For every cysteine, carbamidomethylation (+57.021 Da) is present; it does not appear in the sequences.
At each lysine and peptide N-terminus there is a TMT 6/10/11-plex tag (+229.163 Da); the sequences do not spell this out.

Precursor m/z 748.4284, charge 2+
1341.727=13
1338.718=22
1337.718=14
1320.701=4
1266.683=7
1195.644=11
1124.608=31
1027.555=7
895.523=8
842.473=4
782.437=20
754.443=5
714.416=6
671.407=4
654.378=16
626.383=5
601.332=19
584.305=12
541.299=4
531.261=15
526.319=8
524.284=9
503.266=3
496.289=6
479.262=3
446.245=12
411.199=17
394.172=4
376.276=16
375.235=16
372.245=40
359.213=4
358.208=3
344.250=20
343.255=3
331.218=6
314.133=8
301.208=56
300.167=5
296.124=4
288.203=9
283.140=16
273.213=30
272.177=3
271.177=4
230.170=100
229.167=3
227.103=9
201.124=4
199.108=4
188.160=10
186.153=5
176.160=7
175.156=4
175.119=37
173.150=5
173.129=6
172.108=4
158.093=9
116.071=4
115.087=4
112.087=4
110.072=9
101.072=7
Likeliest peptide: AAPGQQLPESLR, 99%
PTMs: only the fixed ones; Formula: C62[13C]4H111N18[15N]O20; Neutral mass: 1494.842 Da; Order not shown by the fragments: P8-E9
Interpreted peaks:
mz,ion
101.072,imm(Q)
112.087,imm(R-NH3)
158.093,y1-NH3+
173.129,int(SL-CO)
175.119,y1+
199.108,int(PE-CO)
201.124,int(SL)
227.103,int(PE)
230.170,intact tag
271.177,y2-NH3+
273.213,a1+
283.140,int(PGQ)
288.203,y2+
296.124,int(PES-H2O)
301.208,b1+
314.133,int(PES)
344.250,a2+
358.208,y3-NH3+
372.245,b2+
375.235,y3+
411.199,int(PGQQ)
524.284,int(PGQQL)
526.319,b4+
584.305,y5-NH3+
601.332,y5+
626.383,a5+
654.378,b5+
714.416,y6+
754.443,a6+
782.437,b6+
842.473,y7+
895.523,b7+
1027.555,y9+
1124.608,y10+
1195.644,y11+

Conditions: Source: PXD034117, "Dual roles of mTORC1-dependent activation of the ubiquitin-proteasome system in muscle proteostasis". The biological source of the sample is Mus musculus. The sample: material: skeletal muscle. Protein cleavage by trypsin. Mass spectrometer used: Q Exactive HF.